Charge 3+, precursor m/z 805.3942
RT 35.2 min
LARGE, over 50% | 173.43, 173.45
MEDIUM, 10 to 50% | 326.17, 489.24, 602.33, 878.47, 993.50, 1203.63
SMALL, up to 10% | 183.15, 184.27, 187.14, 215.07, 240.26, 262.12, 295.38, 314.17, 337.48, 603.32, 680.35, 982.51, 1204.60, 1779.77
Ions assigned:
m/z 326.17: PLD internal
m/z 489.24: y4
m/z 602.33: y5
m/z 878.47: y7
m/z 993.50: y8
m/z 1203.63: y10
Putative peptide: M[Oxidation]KYNNTSEINPLDYILGQER - high
Precursor mass error: +1.0 ppm
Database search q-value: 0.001
Taxon: Clostridioides difficile
Precursor neutral mass: 2413.161 Da
Residues the ladder does not order: M1-N10, P11-L12, Y14-I15, G17-R20

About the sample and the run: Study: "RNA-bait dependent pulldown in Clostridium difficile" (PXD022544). Source species: Clostridioides difficile 630. Experimental condition: strain: 630; material: cell lysate; extract: RNA-bait pull-down eluate (streptavidin beads). Enzymatic digestion was performed using trypsin. Fragmentation by HCD; spectra measured on Orbitrap Fusion.